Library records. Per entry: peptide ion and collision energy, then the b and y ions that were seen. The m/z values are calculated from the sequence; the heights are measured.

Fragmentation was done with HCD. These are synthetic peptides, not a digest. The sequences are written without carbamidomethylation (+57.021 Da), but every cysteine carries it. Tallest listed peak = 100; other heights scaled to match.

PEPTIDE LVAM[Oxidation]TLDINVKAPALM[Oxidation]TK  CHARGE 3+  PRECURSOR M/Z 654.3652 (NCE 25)
{147.113, 1} y(1)
{213.160, 31} b(2)
{248.160, 2} y(2)
{284.197, 7} b(3)
{338.689, 1} y(6)++
{374.207, 1} y(7)++
{395.196, 1} y(3)
{431.232, 4} b(4)
{438.255, 2} y(8)++
{487.789, 1} y(9)++
{508.280, 1} y(4)
{532.280, 1} b(5)
{544.810, 2} y(10)++
{579.317, 1} y(5)
{601.352, 8} y(11)++
{643.363, 1} b(12)++
{645.364, 1} b(6)
{658.866, 9} y(12)++
{676.370, 12} y(6)
{715.408, 12} y(13)++
{747.407, 8} y(7)
{760.391, 2} b(7)
{765.932, 37} y(14)++
{839.449, 20} y(15)++
{873.475, 1} b(8)
{874.968, 100} y(16)++
{924.502, 6} y(17)++
{974.570, 1} y(9)
{987.518, 1} b(9)
{1086.586, 1} b(10)
{1088.613, 3} y(10)
{1201.697, 1} y(11)
{1316.724, 1} y(12)
{1429.808, 1} y(13)
{1530.856, 1} y(14)

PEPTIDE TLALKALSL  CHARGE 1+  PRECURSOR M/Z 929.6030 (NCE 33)
{215.139, 34} b(2)
{286.176, 100} b(3)
{399.260, 28} b(4)
{527.355, 18} b(5)
{531.350, 20} y(5)
{598.392, 63} b(6)
{711.476, 28} b(7)

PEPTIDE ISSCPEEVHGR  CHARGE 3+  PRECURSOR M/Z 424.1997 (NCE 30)
{175.119, 5} y(1)
{185.103, 2} y(3)++
{201.123, 15} b(2)
{232.140, 9} y(2)
{234.638, 2} y(4)++
{363.680, 2} y(6)++
{369.199, 16} y(3)
{412.206, 88} y(7)++
{468.268, 12} y(4)
{492.222, 39} y(8)++
{535.738, 8} y(9)++
{579.254, 27} y(10)++
{597.310, 16} y(5)
{726.353, 9} y(6)
{823.406, 100} y(7)
{983.436, 4} y(8)

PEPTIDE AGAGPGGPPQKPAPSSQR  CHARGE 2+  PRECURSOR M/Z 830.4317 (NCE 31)
{175.119, 7} y(1)
{257.124, 6} b(4)
{468.220, 10} b(7)
{548.299, 7} y(10)++
{565.273, 8} b(8)
{574.294, 32} y(5)
{596.825, 65} y(11)++
{645.331, 7} y(6)
{702.373, 48} y(14)++
{730.884, 40} y(15)++
{742.384, 100} y(7)
{743.376, 27} b(17)++
{766.402, 20} y(16)++
{790.384, 10} b(10)
{870.479, 16} y(8)
{918.479, 13} b(11)
{998.538, 6} y(9)
{1086.569, 10} b(13)
{1095.591, 15} y(10)
{1192.643, 29} y(11)
{1249.665, 12} y(12)

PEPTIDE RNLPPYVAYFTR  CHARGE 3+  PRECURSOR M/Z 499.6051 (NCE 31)
{175.119, 9} y(1)
{241.148, 41} b(4)++
{271.151, 5} b(2)
{276.167, 6} y(2)
{289.674, 17} b(5)++
{293.653, 3} y(4)++
{371.206, 3} b(6)++
{384.235, 95} b(3)
{420.740, 2} b(7)++
{423.235, 36} y(3)
{456.259, 2} b(8)++
{481.288, 8} b(4)
{557.290, 3} y(9)++
{578.341, 1} b(5)
{586.298, 60} y(4)
{657.336, 100} y(5)
{741.404, 100} b(6)
{756.404, 37} y(6)
{840.473, 12} b(7)
{911.510, 7} b(8)
{919.467, 13} y(7)
{1016.520, 8} y(8)

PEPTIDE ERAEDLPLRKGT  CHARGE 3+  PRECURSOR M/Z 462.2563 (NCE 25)
{120.066, 2} y(1)
{177.087, 1} y(2)
{243.619, 1} b(4)++
{286.151, 1} b(2)
{301.132, 3} b(5)++
{305.182, 1} y(3)
{336.214, 45} y(6)++
{357.674, 2} b(6)++
{392.756, 80} y(7)++
{406.201, 1} b(7)++
{450.269, 3} y(8)++
{461.283, 3} y(4)
{486.231, 3} b(4)
{540.793, 1} b(9)++
{550.309, 2} y(10)++
{574.367, 11} y(5)
{601.258, 100} b(5)
{604.841, 7} b(10)++
{633.352, 7} b(11)++
{671.420, 43} y(6)
{714.342, 23} b(6)
{784.504, 1} y(7)